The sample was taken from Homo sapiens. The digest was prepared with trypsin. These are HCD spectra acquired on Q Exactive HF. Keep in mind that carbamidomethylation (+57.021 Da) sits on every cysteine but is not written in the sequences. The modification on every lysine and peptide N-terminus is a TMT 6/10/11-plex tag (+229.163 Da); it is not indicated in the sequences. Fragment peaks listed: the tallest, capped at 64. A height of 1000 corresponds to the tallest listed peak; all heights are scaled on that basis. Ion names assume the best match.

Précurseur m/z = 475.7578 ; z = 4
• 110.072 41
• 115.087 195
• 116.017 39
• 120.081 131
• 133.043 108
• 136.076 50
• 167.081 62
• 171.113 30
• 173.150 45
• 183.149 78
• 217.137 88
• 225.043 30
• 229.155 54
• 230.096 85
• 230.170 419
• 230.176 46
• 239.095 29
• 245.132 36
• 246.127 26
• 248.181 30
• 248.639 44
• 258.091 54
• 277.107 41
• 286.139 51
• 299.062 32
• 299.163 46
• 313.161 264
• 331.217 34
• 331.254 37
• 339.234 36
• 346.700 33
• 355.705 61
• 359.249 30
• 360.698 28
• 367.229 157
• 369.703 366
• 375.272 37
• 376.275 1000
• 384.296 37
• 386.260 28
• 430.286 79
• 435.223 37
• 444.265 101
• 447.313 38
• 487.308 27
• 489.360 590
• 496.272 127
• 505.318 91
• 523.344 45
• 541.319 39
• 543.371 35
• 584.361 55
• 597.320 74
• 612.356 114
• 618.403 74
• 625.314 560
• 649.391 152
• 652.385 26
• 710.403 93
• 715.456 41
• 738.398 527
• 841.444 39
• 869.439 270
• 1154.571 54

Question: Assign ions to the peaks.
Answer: H immonium at 110.072, C(cam) immonium at 133.043, int(LG) at 171.113, int(LM-CO) at 217.137, int(PC-CO) at 230.096, tag ion at 230.170, int(LM) at 245.132, b2²⁺ at 248.639, int(PC) at 258.091, int(LGD) at 286.139, b3²⁺ at 313.161, a1 at 339.234, y1-NH3 at 359.249, b4-H2O²⁺ at 360.698, b1 at 367.229, b4²⁺ at 369.703, y1 at 376.275, b5²⁺ at 435.223, y2 at 489.360, b2 at 496.272, a3 at 597.320, b3 at 625.314, y3 at 649.391, a4 at 710.403, b4 at 738.398, a5 at 841.444, b5 at 869.439, b8 at 1154.571

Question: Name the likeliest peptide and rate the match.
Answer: HEELMLGDPCLK (prob. 99%)

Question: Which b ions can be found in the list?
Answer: b1, b2, b3, b4, b5 and b8.

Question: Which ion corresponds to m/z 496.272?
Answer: m/z: 496.272 | Ion: b2 | Description: the first 2 residues (HE), charge 1+

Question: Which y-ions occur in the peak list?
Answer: y1, y2 and y3.